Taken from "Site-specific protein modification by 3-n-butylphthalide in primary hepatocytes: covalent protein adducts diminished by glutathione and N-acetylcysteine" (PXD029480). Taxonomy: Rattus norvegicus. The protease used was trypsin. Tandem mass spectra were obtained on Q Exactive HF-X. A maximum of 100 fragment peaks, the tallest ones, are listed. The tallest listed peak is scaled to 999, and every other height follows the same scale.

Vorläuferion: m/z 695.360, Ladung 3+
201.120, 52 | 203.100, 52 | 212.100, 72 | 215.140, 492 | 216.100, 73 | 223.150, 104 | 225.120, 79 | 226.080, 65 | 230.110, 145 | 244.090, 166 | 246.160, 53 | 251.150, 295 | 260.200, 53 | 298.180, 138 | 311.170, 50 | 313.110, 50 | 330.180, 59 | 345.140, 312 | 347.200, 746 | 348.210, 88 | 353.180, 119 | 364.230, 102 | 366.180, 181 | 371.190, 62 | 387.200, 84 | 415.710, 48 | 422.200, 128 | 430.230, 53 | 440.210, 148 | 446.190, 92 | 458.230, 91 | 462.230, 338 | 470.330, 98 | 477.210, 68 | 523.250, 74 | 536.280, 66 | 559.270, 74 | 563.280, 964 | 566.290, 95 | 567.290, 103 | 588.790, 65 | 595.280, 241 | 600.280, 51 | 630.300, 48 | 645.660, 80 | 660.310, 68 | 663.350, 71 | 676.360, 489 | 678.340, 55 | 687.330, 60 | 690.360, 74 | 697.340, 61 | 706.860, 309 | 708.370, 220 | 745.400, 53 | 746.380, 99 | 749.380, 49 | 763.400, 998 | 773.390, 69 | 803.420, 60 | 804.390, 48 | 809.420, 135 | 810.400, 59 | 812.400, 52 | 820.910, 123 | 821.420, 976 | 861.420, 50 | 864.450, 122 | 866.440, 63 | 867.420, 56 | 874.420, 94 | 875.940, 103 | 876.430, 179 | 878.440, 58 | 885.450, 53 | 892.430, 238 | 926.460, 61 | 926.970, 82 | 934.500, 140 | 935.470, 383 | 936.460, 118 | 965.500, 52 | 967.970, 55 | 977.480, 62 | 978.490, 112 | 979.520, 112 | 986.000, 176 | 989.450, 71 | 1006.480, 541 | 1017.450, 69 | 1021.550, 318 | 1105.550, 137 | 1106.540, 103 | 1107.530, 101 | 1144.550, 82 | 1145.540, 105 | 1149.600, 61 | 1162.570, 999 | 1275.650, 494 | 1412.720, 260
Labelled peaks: 246.160 y2 +AR | 347.200 y3 +T | 462.230 y4 +D | 563.280 y5 +T | 676.360 y6 +L | 763.400 y7 +S | 892.430 y8 +E | 1006.480 y9 +N | 1105.550 y10 +V | 1162.570 y11 +G | 1275.650 y12 +L | 1412.720 y13 +H | 706.860 y13²⁺ | 820.910 y15²⁺ +DI | 935.470 y17²⁺ +TQ | 986.000 y18²⁺ +T | 215.140 b2 +LT | 559.270 b5 +TQD | 809.420 b7 +IH | 979.520 b9 +LG | 330.180 y3-NH3 | 746.380 y7-NH3 | 874.420 y8-H2O | 989.450 y9-NH3 | 1144.550 y11-H2O | 1145.540 y11-NH3 | 812.400 y15-NH3²⁺ | 875.940 y16-H2O²⁺ | 876.430 y16-NH3²⁺ | 926.460 y17-H2O²⁺ | 926.970 y17-NH3²⁺ | 977.480 y18-NH3²⁺ | 298.180 b3-H2O | 803.420 b15-NH3²⁺ | 251.150 internal IH | 345.140 internal TQD | 366.180 internal DIH | 446.190 internal TTQD
Likeliest peptide: LTTQDIHLGVNESLTDTAR (0.99)
Molecular formula: C87H146N26O33
Monoisotopic mass: 2083.0546 Da
Bonds covered: 16 of 18
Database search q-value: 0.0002
Organism: Rattus norvegicus